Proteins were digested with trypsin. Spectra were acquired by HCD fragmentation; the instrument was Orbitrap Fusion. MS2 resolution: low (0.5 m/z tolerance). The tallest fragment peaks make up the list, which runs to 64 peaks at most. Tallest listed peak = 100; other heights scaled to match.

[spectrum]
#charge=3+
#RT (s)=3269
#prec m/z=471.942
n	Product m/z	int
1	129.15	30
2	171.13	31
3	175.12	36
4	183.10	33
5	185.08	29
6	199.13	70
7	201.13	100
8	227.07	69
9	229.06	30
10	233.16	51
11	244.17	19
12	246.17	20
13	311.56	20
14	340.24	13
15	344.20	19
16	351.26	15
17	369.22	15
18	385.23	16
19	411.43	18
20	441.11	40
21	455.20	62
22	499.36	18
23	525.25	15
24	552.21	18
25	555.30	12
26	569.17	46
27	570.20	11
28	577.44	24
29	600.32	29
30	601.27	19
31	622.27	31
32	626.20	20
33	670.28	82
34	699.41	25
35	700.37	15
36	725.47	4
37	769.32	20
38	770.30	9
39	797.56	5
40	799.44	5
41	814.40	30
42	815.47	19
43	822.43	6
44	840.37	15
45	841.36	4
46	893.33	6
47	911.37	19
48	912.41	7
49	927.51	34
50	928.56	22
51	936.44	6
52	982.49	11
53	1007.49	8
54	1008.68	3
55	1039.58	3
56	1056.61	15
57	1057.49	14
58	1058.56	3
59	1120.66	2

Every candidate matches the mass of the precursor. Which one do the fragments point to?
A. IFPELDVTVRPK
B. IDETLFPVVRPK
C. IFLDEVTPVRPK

A (IFPELDVTVRPK). Matched b and y ions: 9 for A, 5 for B and 4 for C.

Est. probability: 0.99
Fragment ions:
244.17: y2+
499.36: y4+
699.41: y6+
927.51: y8+
1056.61: y9+
577.44: y10++
385.23: y10+++
129.15: y1-H2O+
227.07: y2-NH3+
1039.58: y9-NH3+
340.24: b3-H2O+
233.16: a2+
600.32: y5+ or b5+
814.40: y7+ or b7+
928.56: y8+ M+1